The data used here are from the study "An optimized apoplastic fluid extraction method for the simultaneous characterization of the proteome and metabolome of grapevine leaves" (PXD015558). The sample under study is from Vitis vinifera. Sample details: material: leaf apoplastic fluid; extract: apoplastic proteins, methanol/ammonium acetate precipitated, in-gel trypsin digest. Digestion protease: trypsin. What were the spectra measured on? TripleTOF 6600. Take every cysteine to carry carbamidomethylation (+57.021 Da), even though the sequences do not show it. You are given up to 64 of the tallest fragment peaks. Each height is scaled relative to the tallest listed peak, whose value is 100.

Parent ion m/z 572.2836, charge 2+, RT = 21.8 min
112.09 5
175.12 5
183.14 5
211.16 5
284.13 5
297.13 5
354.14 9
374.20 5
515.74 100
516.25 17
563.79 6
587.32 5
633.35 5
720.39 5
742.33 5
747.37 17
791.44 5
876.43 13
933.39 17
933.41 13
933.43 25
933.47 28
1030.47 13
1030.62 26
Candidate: LPGECNANIR 99%
Calculated mass: 1142.5502 Da | Share of listed intensity explained: 64% | Backbone bonds with an ion: 7 of 9 | Order not shown by the fragments: N6-A7, N8-I9
Labelled peaks:
* 175.12 = y1 +R
* 587.32 = y5
* 747.37 = y6 +C
* 876.43 = y7 +E
* 933.43 = y8 +G
* 1030.47 = y9 +P
* 515.74 = y9²⁺
* 742.33 = b7
* 183.14 = a2
* 563.79 = precursor-NH3²⁺
* 284.13 = int(PGE)
* 112.09 = imm(R-NH3)
* 516.25 = y9²⁺ 13C